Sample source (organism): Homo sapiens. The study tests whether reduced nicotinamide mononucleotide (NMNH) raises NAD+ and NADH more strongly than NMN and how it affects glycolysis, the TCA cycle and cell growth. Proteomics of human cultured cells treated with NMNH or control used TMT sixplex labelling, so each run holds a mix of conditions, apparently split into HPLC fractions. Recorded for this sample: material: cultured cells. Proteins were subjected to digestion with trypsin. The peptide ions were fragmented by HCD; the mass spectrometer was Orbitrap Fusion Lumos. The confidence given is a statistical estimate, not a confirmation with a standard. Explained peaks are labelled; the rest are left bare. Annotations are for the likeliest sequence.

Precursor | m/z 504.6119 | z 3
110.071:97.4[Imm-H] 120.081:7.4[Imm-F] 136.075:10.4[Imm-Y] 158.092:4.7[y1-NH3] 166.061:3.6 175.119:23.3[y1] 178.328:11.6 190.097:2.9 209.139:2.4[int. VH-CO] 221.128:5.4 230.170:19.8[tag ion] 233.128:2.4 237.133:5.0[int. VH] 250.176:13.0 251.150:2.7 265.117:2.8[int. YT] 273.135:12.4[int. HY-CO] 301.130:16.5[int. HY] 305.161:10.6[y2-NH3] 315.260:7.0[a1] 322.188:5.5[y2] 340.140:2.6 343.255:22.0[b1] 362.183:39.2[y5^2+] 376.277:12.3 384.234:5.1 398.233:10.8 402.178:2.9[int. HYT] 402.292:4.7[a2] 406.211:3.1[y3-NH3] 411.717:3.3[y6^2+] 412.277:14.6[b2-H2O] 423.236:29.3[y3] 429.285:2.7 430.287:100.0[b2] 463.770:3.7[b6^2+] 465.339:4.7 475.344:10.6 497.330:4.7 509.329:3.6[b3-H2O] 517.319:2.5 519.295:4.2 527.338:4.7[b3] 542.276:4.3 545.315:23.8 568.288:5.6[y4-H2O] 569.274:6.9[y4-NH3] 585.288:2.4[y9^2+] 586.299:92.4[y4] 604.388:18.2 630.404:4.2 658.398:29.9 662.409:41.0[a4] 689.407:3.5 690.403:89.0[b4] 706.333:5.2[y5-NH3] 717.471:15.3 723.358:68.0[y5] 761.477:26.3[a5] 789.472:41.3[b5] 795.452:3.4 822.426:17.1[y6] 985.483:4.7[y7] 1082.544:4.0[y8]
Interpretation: (tmt)-LSPYVHYTFR
ID confidence: 99%
Modifications: a TMT 6/10/11-plex tag on the N-terminus
Intensity explained: 81%
Bonds covered: 9 of 9
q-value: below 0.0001
Organism: Homo sapiens
Precursor neutral mass: 1510.814 Da
Stretches of unproven order: none